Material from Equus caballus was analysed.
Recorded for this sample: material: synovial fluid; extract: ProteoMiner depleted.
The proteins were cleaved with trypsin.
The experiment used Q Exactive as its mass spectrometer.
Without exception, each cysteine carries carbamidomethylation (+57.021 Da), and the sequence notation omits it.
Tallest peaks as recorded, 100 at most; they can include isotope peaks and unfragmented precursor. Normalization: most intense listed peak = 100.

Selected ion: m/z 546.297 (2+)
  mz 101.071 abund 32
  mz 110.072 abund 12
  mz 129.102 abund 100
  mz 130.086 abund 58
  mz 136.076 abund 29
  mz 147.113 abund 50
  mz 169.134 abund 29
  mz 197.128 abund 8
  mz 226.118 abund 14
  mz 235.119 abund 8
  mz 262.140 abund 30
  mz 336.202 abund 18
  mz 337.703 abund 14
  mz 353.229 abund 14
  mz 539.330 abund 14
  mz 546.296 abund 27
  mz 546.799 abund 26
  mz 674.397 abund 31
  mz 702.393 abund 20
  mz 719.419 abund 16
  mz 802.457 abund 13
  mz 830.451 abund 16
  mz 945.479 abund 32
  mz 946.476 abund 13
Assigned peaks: 147.113 y1 | 262.140 y2 | 197.128 b2 | 353.229 b3 | 539.330 b5 | 702.393 b6 | 830.451 b7 | 945.479 b8 | 129.102 y1-H2O | 130.086 y1-NH3 | 336.202 b3-NH3 | 169.134 a2 | 674.397 a6 | 802.457 a7 | 546.296 precursor++ | 101.071 Q immonium | 136.076 Y immonium | 546.799 precursor++ iso1 | 946.476 b8 iso1
Interpretation: PVRVSYQDK (99%)
PTMs: none; Molecular formula: C48H78N14O15; Backbone bonds with an ion: 6 of 8; Protein: SMB domain-containing protein (F6VTD3); Protein positions: 288-296; Precursor neutral mass: 1090.579 Da; Order not shown by the fragments: P1-V2, V4-S5